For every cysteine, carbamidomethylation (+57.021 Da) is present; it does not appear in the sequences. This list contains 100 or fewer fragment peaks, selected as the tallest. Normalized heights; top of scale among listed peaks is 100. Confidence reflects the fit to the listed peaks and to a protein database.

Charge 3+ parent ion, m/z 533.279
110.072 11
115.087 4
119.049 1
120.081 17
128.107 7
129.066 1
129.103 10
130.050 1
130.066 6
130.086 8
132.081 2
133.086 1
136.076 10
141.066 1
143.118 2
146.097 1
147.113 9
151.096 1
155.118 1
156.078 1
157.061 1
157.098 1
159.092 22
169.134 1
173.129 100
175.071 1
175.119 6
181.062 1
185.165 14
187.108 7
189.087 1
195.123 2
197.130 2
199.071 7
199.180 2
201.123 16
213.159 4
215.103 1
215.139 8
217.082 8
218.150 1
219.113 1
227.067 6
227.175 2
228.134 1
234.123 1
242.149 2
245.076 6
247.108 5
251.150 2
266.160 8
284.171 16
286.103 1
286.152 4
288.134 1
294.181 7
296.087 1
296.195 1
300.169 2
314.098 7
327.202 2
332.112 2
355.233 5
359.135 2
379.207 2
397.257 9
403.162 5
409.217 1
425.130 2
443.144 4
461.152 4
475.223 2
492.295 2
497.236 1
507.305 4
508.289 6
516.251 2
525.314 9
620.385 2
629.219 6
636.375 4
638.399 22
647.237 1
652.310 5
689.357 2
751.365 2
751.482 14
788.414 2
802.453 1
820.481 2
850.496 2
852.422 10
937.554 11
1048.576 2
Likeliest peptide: SLEDSEWLIQIHK, probability 99%
PTMs: none
Monoisotopic mass: 1596.8148 Da
Share of listed intensity explained: 62%
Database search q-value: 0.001
Precursor neutral mass: 1596.815 Da
Ion assignments: 173.13 (a2), 159.09 (imm W), 638.40 (y5), 284.17 (y2), 201.12 (b2), 751.48 (y6), 937.55 (y7), 110.07 (imm H), 129.10 (y1-H2O), 147.11 (y1), 525.31 (y4), 397.26 (y3), 130.09 (y1-NH3), 217.08 (SE internal), 266.16 (y2-H2O), 199.07 (SE-H2O internal), 508.29 (y4-NH3), 245.08 (ED internal), 227.07 (ED-H2O internal), 355.23 (LIQ internal), 403.16 (SEW internal), 461.15 (EDSE internal), 507.31 (y4-H2O), 242.15 (IQ internal), 379.21 (QIH internal), 300.17 (WL internal), 492.30 (IQIH internal), 251.15 (IH internal), 227.18 (LI internal), 199.18 (LI-CO internal), 189.09 (SE-CO internal)

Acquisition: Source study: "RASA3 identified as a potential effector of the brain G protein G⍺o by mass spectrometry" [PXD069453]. Taxon: Mus musculus. Sample details: material: whole brain lysate immunoprecipitate; treatment: control IgG IP; extract: gel plug in-gel tryptic digest. Enzyme used for proteolysis: trypsin. Mass spectrometer used: Q Exactive Plus.